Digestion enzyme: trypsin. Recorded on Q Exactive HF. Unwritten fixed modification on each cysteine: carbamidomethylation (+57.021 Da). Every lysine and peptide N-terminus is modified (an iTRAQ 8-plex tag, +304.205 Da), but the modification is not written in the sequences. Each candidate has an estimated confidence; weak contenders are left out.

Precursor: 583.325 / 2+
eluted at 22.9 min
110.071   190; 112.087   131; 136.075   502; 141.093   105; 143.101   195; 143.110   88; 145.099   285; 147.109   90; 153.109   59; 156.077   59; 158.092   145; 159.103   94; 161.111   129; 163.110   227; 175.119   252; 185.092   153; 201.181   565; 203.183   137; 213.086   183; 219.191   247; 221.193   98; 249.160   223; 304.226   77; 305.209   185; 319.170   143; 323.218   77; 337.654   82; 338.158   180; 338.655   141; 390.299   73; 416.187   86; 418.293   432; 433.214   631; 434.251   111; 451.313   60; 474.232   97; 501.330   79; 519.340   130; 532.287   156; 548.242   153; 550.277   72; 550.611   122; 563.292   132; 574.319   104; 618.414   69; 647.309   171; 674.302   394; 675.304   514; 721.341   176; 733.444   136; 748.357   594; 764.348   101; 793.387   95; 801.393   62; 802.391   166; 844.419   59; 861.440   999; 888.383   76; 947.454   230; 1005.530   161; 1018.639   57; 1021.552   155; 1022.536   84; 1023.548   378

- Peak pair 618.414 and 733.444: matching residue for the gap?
  The gap equals 115.030 and corresponds to asparagine (N) with deamidation, which has a residue mass of 115.027.

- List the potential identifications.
  LTVN(+0.98)NSGR
Probability correct: 99%

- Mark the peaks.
  112.087 imm(R-NH3), 158.092 y1-NH3, 175.119 y1, 319.170 y3, 390.299 a1, 416.187 y4-NH3, 418.293 b1, 433.214 y4, 501.330 b2-H2O, 519.340 b2, 548.242 y5, 574.319 parent-H2O^2, 618.414 b3, 647.309 y6, 733.444 b4, 748.357 y7

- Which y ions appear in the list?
  y1, y3, y4, y5, y6 and y7.

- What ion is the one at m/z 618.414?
  The annotation at m/z 618.414 is b3, which stands for the first 3 residues (LTV), charge 1+.

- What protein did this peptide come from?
  Prophenoloxidase-1 (C7M84_021009, A0A3R7LRU7), residues 311 to 318 (shared; other genes: 7).

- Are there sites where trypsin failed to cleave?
  None present.